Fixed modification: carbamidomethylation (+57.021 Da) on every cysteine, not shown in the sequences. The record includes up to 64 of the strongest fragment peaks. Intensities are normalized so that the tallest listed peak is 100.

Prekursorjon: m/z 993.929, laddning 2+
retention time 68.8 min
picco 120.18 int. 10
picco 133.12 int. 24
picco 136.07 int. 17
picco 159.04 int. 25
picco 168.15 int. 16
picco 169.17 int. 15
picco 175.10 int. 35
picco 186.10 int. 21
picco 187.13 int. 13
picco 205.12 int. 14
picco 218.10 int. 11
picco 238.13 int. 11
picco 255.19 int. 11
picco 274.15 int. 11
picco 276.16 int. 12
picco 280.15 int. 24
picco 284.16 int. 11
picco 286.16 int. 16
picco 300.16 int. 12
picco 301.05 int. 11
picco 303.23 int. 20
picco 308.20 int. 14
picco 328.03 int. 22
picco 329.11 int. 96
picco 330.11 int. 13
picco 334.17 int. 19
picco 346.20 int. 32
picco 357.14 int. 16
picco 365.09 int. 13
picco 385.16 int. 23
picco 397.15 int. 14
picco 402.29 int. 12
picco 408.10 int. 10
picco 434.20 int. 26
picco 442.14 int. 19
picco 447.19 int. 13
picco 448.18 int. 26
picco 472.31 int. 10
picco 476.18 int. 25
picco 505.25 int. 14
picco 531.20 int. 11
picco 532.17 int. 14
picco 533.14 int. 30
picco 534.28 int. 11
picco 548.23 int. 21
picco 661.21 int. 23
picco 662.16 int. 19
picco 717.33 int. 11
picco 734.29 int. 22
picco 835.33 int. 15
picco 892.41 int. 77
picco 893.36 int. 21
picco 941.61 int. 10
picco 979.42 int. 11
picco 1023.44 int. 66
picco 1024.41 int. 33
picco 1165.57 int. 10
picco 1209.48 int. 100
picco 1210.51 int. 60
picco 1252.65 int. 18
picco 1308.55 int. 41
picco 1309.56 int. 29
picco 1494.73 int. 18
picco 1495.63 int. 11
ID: QGCFGEVWMGTWNGTTR (almost certain, 99%)
Modifications: only the fixed ones
Chemical formula: C86H123N25O26S2
Protein match: Proto-oncogene tyrosine-protein kinase Src (SRC, P12931)
Position in protein: 278-294
Organism: Homo sapiens
Precursor neutral mass: 1985.843 Da
Residues the ladder does not order: Q1-G2, G5-E6, G14-T15
Labelled peaks:
- y1, 175.10
- y2, 276.16
- y4, 434.20
- y5, 548.23
- y6, 734.29
- y7, 835.33
- y8, 892.41
- y9, 1023.44
- y10, 1209.48
- y11, 1308.55
- y13, 1494.73
- b2, 186.10
- b3, 346.20
- y5-NH3, 531.20
- y6-NH3, 717.33
- b3-H2O, 328.03
- b3-NH3, 329.11
- b4-NH3, 476.18
- b5-H2O, 532.17
- b5-NH3, 533.14
- b6-H2O, 661.21
- Imm-F, 120.18
- Imm-W, 159.04
- b5-NH3 M+1, 534.28
- y8 M+1, 893.36
- y9 M+1, 1024.41
- y10 M+1, 1210.51
- y11 M+1, 1309.56
- y13 M+1, 1495.63

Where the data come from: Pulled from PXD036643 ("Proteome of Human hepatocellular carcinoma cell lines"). The sample was taken from Homo sapiens. Experimental condition: run type: fraction series; strain: HCCLM3; material: cultured cells; health: hepatocellular carcinoma; medium: DMEM with 10% fetal bovine serum; extract: whole-cell lysate tryptic peptides, high-pH reversed-phase fractionated; fraction: 6. Enzyme used for proteolysis: trypsin. Acquisition details: instrument Q Exactive HF, fragmentation HCD. Low-resolution MS/MS; allow 0.5 m/z on fragment masses.